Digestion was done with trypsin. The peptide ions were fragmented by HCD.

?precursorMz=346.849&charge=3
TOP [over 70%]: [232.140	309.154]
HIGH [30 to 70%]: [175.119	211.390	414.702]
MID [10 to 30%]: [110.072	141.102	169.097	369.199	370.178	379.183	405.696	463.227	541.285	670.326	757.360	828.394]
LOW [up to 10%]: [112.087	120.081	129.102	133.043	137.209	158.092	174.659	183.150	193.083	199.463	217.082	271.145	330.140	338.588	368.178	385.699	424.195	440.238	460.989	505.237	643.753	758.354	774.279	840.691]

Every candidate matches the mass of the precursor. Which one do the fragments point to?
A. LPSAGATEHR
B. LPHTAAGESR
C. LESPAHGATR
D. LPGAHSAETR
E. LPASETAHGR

(E)
b and y ions matched to peaks: 5 for A, 4 for B, 4 for C, 4 for D and 12 for E.

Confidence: secure, 99%
Fragment matches:
y1 +R	175.12
y2 +G	232.14
y3 +H	369.20
y4 +A	440.24
y5 +T	541.29
y5^2	271.15
y6 +E	670.33
y7 +S	757.36
y7^2	379.18
y8 +A	828.39
y8^2	414.70
y9^2 +P	463.23
y9^3	309.15
y1-NH3	158.09
y7-H2O^2	370.18
y8-H2O^2	405.70
a2	183.15
internal-PA-CO	141.10
internal-PA	169.10
internal-SE	217.08
imm H	110.07
imm R-NH3	112.09